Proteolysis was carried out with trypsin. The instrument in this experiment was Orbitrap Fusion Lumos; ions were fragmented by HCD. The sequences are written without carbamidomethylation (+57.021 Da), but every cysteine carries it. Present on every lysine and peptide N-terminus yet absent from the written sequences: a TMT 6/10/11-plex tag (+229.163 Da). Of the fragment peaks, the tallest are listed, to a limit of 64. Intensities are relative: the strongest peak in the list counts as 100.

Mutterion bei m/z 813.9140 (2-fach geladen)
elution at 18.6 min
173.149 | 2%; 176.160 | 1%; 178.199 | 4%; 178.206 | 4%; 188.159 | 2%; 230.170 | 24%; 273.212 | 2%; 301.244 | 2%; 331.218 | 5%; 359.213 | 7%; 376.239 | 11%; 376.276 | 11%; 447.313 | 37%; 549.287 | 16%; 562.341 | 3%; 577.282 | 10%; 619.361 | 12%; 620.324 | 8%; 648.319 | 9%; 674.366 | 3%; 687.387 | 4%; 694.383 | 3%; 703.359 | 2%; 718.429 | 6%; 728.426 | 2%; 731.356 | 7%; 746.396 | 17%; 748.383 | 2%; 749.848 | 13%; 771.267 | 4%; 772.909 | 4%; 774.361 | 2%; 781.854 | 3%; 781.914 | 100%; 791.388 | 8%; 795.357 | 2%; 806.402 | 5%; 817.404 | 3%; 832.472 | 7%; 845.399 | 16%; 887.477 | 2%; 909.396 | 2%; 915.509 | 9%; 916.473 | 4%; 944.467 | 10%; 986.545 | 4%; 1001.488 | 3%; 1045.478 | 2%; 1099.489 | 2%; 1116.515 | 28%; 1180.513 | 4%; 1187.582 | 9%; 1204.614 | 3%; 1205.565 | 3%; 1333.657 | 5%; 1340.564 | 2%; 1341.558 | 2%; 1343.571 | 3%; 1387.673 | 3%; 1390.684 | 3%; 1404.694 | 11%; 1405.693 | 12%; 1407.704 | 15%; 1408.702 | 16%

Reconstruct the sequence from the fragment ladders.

Neutral precursor mass: 1625.813 Da, from m/z 813.9140 at charge 2+.

y ions in order from the C-terminus, measured from water plus a proton (19.018):
y1 376.276: +357.258 = K(+229.16)
y2 447.313: +71.037 = A
y3 562.341: +115.028 = D
y4 619.361: +57.020 = G
y5 718.429: +99.068 = V
y6 832.472: +114.043 = N
What remains between the final y ion and the whole peptide (MH+)? 794.35 = a stretch of undetermined residues

Reading from the N-terminal end, the b series starts at a proton (1.007):
b1 359.213: +358.206 = E with the terminal +229.16
b ion 577.282: +218.069 = maybe A + M(+15.99), or M + S; order not shown
b ion 648.319: +71.037 = A
b ion 795.357: +147.038 = M(+15.99)
b ion 909.396: +114.039 = N
b ion 1180.513: +271.117 = maybe D + R; order not shown
Step from the last b ion to MH+ less water: 428.30 = maybe A + K(+229.16); order not shown

These steps get as far as E<218.069>AM[+15.9949]NVGDAK, leaving the gaps open.

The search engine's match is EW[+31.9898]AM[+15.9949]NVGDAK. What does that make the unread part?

218.069 Da is W[+31.9898], whose residues add up to 218.069.
Its calculated mass is 1625.813 Da, and the precursor gives 1625.813.

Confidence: 90%
Annotation: 230.170 -> cleaved tag, 331.218 -> a1, 359.213 -> b1, 376.276 -> y1, 447.313 -> y2, 549.287 -> a2, 562.341 -> y3, 577.282 -> b2, 619.361 -> y4, 620.324 -> a3, 648.319 -> b3, 718.429 -> y5, 731.356 -> b4-CH4SO, 781.914 -> parent-CH4SO^2, 795.357 -> b4, 832.472 -> y6, 845.399 -> b5-CH4SO, 909.396 -> b5, 915.509 -> y7-CH4SO, 944.467 -> b6-CH4SO, 986.545 -> y8-CH4SO, 1001.488 -> b7-CH4SO, 1116.515 -> b8-CH4SO, 1180.513 -> b8, 1204.614 -> y9-CH4SO